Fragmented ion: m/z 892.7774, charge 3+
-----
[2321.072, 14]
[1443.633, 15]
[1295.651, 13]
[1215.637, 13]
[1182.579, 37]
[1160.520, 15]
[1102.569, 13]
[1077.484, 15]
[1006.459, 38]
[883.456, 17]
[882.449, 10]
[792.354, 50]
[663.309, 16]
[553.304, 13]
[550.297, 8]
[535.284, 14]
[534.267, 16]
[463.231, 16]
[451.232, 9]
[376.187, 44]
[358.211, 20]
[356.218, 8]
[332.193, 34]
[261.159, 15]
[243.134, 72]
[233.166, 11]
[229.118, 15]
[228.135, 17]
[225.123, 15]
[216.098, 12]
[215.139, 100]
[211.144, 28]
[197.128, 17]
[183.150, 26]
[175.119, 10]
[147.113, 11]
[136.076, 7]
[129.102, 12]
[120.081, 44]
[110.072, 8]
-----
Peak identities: 147.113 (y1 +K), 332.193 (y3 +GQ), 463.231 (y4 +M), 534.267 (y5 +A), 663.309 (y6 +E), 792.354 (y7 +E), 1006.459 (y9 +DV), 1077.484 (y10 +A), 1443.633 (y14), 2321.072 (y22), 243.134 (b2 +EL), 356.218 (b3 +L), 129.102 (y1-H2O), 225.123 (b2-H2O), 553.304 (b5-H2O), 1102.569 (b10-H2O), 215.139 (a2), 216.098 (int. NT), 228.135 (int. LN), 229.118 (int. VE), 110.072 (imm H)
First choice: ELLNTLADHLLAN(-17.03)TPADVEEAMGQK
Estimated probability: 0.35
Neutral mass: 2675.310 Da

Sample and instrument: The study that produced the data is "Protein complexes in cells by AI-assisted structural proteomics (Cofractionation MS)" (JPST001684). Species sampled: Bacillus subtilis subsp. subtilis str. 168. Sample details: strain: 168. Proteolytic enzyme: trypsin. The data come from Q Exactive.